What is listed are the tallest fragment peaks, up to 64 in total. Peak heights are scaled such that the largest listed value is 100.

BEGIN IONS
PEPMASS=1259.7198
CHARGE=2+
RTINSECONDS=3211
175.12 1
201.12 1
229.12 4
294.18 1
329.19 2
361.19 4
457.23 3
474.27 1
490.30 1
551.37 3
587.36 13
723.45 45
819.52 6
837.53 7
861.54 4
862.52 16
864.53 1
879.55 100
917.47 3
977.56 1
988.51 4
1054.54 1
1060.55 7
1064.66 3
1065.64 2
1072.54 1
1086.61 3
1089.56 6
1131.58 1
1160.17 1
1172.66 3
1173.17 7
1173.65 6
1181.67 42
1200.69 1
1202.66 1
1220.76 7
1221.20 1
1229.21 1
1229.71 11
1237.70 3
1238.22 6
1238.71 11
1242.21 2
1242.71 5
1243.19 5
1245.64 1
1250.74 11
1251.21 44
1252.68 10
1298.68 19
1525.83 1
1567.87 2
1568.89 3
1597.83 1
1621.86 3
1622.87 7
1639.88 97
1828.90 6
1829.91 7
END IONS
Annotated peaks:
  175.12 y1 +R
  329.19 y3 +PG
  879.55 y8
  361.19 b3 +NVF
  474.27 b4 +I
  587.36 b5 +I
  1086.61 b10
  1298.68 b12 +PD
  1639.88 b15 +IID
  1172.66 b22 2+
  862.52 y8-NH3
  977.56 y9-NH3
  1621.86 b15-H2O
  1251.21 precursor-NH3 2+
  201.12 int(DI-CO)
  229.12 int(DI)
  457.23 int(DIID)
  551.37 int(PAILR)
  1173.17 b22 2+ isotope
Peptide candidates:
- NVFIIGATNRPDIIDPAILRPGR [0.90]
Mods: none; Formula: C113H188N34O31; Calculated monoisotopic mass: 2517.4180 Da; Cleavages seen: 8 of 22; Protein: Transitional endoplasmic reticulum ATPase (VCP, P55072); Residues: 616-638; Protein's organism: Homo sapiens; Observed mass: 2517.425 Da

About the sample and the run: organism=Homo sapiens. The sample: strain: HEK293T; material: cells; treatment: paclitaxel (mitotic arrest); time: mitosis; medium: DMEM with 10% fetal bovine serum; extract: anti-FLAG immunoprecipitation, in-gel digest. Proteins were proteolysed with trypsin. MS2 spectra: HCD, acquired on Q Exactive HF.